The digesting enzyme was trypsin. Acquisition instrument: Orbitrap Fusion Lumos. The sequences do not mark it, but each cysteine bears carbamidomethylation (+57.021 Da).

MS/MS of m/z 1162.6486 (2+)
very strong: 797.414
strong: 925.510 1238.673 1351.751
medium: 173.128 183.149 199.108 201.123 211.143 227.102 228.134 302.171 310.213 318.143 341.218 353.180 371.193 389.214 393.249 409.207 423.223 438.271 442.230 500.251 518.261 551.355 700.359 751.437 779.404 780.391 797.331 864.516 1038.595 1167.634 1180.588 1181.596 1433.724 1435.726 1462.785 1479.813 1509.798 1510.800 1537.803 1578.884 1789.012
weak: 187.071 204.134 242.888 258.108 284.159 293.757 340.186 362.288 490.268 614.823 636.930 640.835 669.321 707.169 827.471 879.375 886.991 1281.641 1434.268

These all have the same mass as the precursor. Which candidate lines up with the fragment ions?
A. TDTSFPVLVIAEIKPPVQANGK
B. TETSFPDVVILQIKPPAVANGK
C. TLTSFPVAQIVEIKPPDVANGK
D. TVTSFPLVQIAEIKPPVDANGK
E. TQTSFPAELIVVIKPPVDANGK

D fits best.

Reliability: 99%
Fragment assignments:
173.13 a_2
183.15 internal PL-CO
187.07 internal DA
201.12 b_2
204.13 y_2
211.14 internal PL
228.13 internal VQ
284.16 b_3-H2O
302.17 b_3
310.21 internal PLV
341.22 internal LVQ
371.19 b_4-H2O
389.21 y_4
409.21 internal PPVD
438.27 internal PLVQ
442.23 internal QIAE
518.26 b_5-H2O
551.36 internal PLVQI
700.36 y_7
779.40 y_8-H2O
780.39 y_8-NH3
797.41 y_8
827.47 b_8-H2O
925.51 y_9
1038.60 y_10
1167.63 y_11
1238.67 y_12
1351.75 y_13
1462.79 y_14-NH3
1479.81 y_14
1578.88 y_15
1789.01 y_17